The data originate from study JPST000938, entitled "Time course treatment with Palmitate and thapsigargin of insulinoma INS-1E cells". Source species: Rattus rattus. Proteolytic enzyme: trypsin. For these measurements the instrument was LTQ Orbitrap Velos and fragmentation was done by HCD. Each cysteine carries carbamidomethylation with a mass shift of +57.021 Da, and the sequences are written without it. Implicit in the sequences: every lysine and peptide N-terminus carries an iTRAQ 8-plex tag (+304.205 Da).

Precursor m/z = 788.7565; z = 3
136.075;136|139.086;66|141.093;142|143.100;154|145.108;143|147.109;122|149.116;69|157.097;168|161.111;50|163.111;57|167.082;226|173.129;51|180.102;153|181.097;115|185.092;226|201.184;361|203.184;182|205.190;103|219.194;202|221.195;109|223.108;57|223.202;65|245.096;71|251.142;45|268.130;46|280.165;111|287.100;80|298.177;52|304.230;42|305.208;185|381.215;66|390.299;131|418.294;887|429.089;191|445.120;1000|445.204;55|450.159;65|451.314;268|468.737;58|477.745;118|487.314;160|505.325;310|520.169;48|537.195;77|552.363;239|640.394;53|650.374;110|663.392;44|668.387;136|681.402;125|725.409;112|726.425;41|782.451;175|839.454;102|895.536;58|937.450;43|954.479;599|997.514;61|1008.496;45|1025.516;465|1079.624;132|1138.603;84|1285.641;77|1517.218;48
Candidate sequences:
- ISYGNDALM[Oxidation]PSLTETK, 99%
Modifications: oxidation on M9; Precursor mass error: -1.1 ppm; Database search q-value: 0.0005; From protein: Amyloid-beta precursor protein (App, P08592); Residues the ladder does not order: P10-S11
Annotation:
- y1+, 451.314
- y2+, 552.363
- y3+, 681.402
- y4+, 782.451
- y5+, 895.536
- y7+, 1079.624
- b1+, 418.294
- b2+, 505.325
- b3+, 668.387
- b4+, 725.409
- b5+, 839.454
- b6+, 954.479
- b7+, 1025.516
- b8+, 1138.603
- b9+, 1285.641
- y3-H2O+, 663.392
- b2-H2O+, 487.314
- b3-H2O+, 650.374
- b6-NH3+, 937.450
- b7-NH3+, 1008.496
- a1+, 390.299
- a3+, 640.394
- a7+, 997.514
- int(PS-CO), 157.097
- int(PS-H2O), 167.082
- int(PS), 185.092
- int(M[Oxidation]P), 245.096
- int(PSL-H2O), 280.165
- int(GND), 287.100
- int(PSL), 298.177
- int(LM[Oxidation]PS), 445.204
- int(YGND), 450.159
- imm Y, 136.075
- tag ion, 305.208